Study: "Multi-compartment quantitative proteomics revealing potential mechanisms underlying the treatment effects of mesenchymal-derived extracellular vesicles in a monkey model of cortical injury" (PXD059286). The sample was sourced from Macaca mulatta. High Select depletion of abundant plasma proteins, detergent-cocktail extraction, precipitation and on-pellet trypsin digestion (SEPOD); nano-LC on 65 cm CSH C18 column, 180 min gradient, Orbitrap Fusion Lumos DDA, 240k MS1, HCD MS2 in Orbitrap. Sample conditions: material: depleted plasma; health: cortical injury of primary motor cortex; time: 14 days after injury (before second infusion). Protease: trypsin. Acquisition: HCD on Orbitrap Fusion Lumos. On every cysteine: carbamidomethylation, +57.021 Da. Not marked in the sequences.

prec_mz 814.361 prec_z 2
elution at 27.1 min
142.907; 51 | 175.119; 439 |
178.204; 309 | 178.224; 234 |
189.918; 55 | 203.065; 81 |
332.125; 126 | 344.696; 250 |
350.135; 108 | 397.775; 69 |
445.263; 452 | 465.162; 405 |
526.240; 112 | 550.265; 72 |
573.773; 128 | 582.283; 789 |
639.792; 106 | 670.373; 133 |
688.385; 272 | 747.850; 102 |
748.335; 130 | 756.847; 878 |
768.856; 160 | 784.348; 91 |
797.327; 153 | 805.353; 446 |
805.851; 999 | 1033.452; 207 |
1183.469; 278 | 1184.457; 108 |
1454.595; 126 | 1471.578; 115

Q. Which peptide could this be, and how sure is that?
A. DSFDISCDKDNRR
Certainty: 99%

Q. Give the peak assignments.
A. 175.12 -> y1, 203.07 -> b2, 332.13 -> b3-H2O, 350.14 -> b3, 445.26 -> y3, 465.16 -> b4, 573.77 -> y9-NH3++, 582.28 -> y9++, 639.79 -> y10++, 670.37 -> y5-H2O, 688.39 -> y5, 748.34 -> y12-NH3++, 756.85 -> y12++, 805.35 -> parent-H2O++, 805.85 -> parent-NH3++, 1033.45 -> y8-NH3

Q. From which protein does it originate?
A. Cathelicidin antimicrobial peptide (CAMP, Q9GLV5), residues 119 to 131 (other genes whose proteins hold it: 1).

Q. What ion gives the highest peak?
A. The peak at m/z 805.851 is parent-NH3++: the whole peptide after loss of ammonia.

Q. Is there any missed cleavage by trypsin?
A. 2 in total, after K9 and R12.